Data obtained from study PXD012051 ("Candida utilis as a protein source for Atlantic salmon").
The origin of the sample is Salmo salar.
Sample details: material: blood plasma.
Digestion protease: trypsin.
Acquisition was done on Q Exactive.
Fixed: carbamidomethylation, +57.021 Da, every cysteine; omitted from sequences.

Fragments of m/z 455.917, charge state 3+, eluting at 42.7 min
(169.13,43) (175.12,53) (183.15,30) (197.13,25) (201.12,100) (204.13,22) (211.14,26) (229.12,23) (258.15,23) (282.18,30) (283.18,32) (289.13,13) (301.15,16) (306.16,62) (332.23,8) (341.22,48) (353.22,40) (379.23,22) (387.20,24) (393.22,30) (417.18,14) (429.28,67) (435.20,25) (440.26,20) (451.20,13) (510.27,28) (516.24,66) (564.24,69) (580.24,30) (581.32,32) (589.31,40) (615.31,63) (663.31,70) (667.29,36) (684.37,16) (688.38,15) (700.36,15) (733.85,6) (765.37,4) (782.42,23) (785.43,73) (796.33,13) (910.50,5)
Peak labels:
| m/z | ion |
|---|---|
| 332.23 | y3 |
| 429.28 | y4 |
| 589.31 | y5 |
| 688.38 | y6 |
| 785.43 | y7 |
| 393.22 | y7(2+) |
| 282.18 | b3 |
| 353.22 | b4 |
| 283.18 | internal PGK |
| 379.23 | internal PLAP |
| 510.27 | internal PLAPM |
Peptide: APLAPMPVCPGKK
Match probability: 99%
Calculated mass: 1364.7308 Da
Share of listed intensity explained: 27%
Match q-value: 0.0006
Species: Salmo salar
Precursor neutral mass: 1364.729 Da
Termini: one end was not made by the enzyme